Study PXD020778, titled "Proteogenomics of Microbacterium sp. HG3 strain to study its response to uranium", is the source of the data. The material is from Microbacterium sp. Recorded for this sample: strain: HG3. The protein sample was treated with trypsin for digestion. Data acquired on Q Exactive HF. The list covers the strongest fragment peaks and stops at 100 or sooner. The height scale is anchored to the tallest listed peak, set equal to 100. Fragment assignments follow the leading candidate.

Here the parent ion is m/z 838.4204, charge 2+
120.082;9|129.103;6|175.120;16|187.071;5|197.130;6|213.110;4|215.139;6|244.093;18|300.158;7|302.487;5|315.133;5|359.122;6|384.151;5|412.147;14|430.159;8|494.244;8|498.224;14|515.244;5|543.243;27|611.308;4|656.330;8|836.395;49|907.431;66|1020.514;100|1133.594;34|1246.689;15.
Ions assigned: 175.120 = y1, 494.244 = y4, 836.395 = y8, 907.431 = y9, 1020.514 = y10, 1133.594 = y11, 1246.689 = y12, 244.093 = b3, 315.133 = b4, 430.159 = b5, 543.243 = b6, 656.330 = b7, 412.147 = b5-H2O, 515.244 = a6, 187.071 = internal-DA, 300.158 = internal-ADL, 359.122 = internal-GDAD
Plausible peptides: {"AGDADLIIAGGVESMTR": "confident"}
Mods: none; Molecular formula: C69H118N20O26S; Calculated monoisotopic mass: 1674.8247 Da; Bonds covered: 9 of 16; Observed mass: 1674.826 Da; Order taken from the database: A1-D3, G10-E13, S14-T16